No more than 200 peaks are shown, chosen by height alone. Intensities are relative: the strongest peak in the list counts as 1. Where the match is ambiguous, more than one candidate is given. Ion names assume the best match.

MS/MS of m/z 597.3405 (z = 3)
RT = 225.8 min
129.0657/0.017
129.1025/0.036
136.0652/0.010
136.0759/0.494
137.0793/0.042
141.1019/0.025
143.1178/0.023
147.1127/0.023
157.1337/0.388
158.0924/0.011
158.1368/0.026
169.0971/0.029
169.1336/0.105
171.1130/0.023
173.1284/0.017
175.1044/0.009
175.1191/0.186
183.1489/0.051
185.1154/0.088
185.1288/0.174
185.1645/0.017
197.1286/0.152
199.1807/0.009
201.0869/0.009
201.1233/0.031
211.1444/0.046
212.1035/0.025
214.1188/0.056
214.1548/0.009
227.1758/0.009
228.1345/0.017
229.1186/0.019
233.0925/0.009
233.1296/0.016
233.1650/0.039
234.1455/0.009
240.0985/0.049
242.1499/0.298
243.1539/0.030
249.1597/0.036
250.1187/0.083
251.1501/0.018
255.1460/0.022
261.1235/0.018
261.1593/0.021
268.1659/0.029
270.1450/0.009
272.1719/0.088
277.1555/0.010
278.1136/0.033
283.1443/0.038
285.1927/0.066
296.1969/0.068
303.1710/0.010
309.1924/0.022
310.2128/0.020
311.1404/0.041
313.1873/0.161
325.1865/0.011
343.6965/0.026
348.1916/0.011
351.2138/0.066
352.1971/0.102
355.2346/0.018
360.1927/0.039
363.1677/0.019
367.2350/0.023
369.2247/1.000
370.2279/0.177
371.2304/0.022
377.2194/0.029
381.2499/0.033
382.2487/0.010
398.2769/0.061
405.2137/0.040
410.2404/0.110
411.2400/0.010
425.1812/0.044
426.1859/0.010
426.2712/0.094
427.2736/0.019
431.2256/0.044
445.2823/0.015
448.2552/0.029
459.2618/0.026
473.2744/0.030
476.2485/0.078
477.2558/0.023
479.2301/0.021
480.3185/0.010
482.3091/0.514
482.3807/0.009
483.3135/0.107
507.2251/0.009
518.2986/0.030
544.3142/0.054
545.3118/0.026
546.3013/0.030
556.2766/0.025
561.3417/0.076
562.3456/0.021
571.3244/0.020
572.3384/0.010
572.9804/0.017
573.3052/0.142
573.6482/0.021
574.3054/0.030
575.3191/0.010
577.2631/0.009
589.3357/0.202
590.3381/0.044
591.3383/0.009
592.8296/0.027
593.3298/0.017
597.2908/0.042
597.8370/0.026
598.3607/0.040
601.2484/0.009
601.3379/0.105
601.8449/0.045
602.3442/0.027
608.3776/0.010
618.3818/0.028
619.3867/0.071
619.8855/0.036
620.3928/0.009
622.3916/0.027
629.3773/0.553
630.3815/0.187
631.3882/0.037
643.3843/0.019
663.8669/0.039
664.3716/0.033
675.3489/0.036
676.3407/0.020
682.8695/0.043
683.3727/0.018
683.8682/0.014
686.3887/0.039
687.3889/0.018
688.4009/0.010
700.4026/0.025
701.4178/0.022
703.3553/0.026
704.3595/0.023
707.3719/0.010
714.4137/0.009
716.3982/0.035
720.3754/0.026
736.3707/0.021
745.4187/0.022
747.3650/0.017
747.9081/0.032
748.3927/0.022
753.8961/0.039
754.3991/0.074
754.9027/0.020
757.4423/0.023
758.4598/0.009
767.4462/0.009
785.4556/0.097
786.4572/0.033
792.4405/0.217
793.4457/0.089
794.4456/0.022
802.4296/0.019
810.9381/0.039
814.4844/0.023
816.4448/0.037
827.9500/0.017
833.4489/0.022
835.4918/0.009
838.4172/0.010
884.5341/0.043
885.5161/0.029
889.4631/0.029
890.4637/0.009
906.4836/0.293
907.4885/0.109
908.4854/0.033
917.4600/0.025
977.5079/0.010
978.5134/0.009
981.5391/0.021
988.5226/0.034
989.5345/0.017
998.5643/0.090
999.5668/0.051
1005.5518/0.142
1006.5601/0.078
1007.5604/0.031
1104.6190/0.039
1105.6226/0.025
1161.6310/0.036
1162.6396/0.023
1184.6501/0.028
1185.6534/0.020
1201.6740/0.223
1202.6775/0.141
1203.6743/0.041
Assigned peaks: 175.1191 y(1), 272.1719 y(2), 369.2247 y(3), 185.1154 y(3)++, 482.3091 y(4), 629.3773 y(5), 792.4405 y(6), 906.4836 y(7), 1005.5518 y(8), 1104.6190 y(9), 1201.6740 y(10), 601.3379 y(10)++, 682.8695 y(11)++, 185.1288 b(2), 242.1499 b(3), 313.1873 b(4), 426.2712 b(5), 589.3357 b(6), 686.3887 b(7), 785.4556 b(8), 998.5643 b(10), 1161.6310 b(11), 158.0924 y(1)-NH3, 255.1460 y(2)-NH3, 351.2138 y(3)-H2O, 352.1971 y(3)-NH3, 889.4631 y(7)-NH3, 988.5226 y(8)-NH3, 1184.6501 y(10)-NH3, 592.8296 y(10)-NH3++, 571.3244 b(6)-H2O, 767.4462 b(8)-H2O, 981.5391 b(10)-NH3, 157.1337 a(2), 214.1548 a(3), 285.1927 a(4), 398.2769 a(5), 561.3417 a(6), 129.0657 internal GA, 143.1178 internal LG-CO, 169.1336 internal PV-CO, 171.1130 internal LG, 183.1489 internal IP-CO, 197.1286 internal PV, 211.1444 internal IP, 214.1188 internal VN, 233.1296 internal YP-CO, 233.1650 internal FI-CO, 249.1597 internal LY-CO, 250.1187 internal NY-CO, 261.1235 internal YP, 261.1593 internal FI, 277.1555 internal LY, 278.1136 internal NY, 283.1443 internal YF-CO, 296.1969 internal PVV, 311.1404 internal YF, 348.1916 internal ALY, 355.2346 internal LGAL, 360.1927 internal YPV, 405.2137 internal GALY, 410.2404 internal PVVN, 425.1812 internal NYF, 459.2618 internal YPVV, 473.2744 internal LYPV, 476.2485 internal VVNY, 573.3052 internal PVVNY, 720.3754 internal PVVNYF, 136.0759 Imm-Y, 137.0793 Imm-Y isotope, 158.1368 a(2) isotope, 243.1539 b(3) isotope, 370.2279 y(3) isotope, 371.2304 y(3) 2nd isotope, 411.2400 internal PVVN isotope, 426.1859 internal NYF isotope, 427.2736 b(5) isotope, 477.2558 internal VVNY isotope, 483.3135 y(4) isotope, 562.3456 a(6) isotope, 574.3054 internal PVVNY isotope, 590.3381 b(6) isotope, 591.3383 b(6) 2nd isotope, 593.3298 y(10)-NH3++ isotope, 601.8449 y(10)++ isotope, 602.3442 y(10)++ 2nd isotope, 630.3815 y(5) isotope, 631.3882 y(5) 2nd isotope, 683.3727 y(11)++ isotope, 683.8682 y(11)++ 2nd isotope, 687.3889 b(7) isotope, 786.4572 b(8) isotope, 793.4457 y(6) isotope, 794.4456 y(6) 2nd isotope, 890.4637 y(7)-NH3 isotope, 907.4885 y(7) isotope, 908.4854 y(7) 2nd isotope, 989.5345 y(8)-NH3 isotope, 999.5668 b(10) isotope, 1006.5601 y(8) isotope, 1007.5604 y(8) 2nd isotope, 1105.6226 y(9) isotope, 1162.6396 b(11) isotope, 1185.6534 y(10)-NH3 isotope, 1202.6775 y(10) isotope, 1203.6743 y(10) 2nd isotope
First choice: ALGALYPVVNYFIPPR (99%)
Molecular formula: C88H132N20O20; Calculated monoisotopic mass: 1788.9927 Da; Error: +3.9 ppm; Bonds covered: 14 of 15; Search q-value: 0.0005; Measured neutral mass: 1789.000 Da; Cleavage: one end was not made by the enzyme; Order not fixed by the main ion series: A1-L2

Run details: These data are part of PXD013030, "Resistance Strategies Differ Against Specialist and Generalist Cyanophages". Sample conditions: organism: Synechococcus; treatment: cyanophage infection. Digestion enzyme: trypsin. Acquired on Q Exactive with HCD.